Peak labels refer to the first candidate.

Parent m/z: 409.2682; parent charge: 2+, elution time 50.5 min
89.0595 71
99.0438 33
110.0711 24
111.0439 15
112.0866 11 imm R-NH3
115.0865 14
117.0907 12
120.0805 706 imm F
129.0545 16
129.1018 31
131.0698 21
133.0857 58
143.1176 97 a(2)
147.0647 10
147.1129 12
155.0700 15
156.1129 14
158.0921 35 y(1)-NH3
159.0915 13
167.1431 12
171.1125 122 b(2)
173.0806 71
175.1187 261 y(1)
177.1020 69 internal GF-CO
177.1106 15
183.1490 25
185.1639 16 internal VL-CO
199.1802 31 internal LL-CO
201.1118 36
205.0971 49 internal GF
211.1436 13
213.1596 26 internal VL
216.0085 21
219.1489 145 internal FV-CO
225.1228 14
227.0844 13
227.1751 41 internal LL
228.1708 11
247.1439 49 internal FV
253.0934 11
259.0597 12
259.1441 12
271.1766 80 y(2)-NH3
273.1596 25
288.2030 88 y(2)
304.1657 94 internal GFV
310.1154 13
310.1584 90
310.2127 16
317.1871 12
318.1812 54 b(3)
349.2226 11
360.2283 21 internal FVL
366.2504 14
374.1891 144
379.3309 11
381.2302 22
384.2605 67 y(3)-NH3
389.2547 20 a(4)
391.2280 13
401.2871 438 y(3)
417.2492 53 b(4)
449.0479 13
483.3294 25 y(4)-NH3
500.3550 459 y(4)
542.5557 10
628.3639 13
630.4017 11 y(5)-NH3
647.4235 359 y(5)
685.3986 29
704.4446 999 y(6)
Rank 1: LGFVLLR
Certainty: secure, 99%
PTMs: none
Monoisotopic mass: 816.5222 Da
Explained intensity: 81%
Bond coverage: 6 of 6
Organism: Drosophila melanogaster
Order not shown by the fragments: none

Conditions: Material from Drosophila melanogaster was analysed. Recorded for this sample: material: ovary; extract: streptavidin-enriched biotinylated peptides. The peptides come from proteins digested with trypsin. Spectra were acquired by HCD fragmentation; the instrument was Orbitrap Eclipse.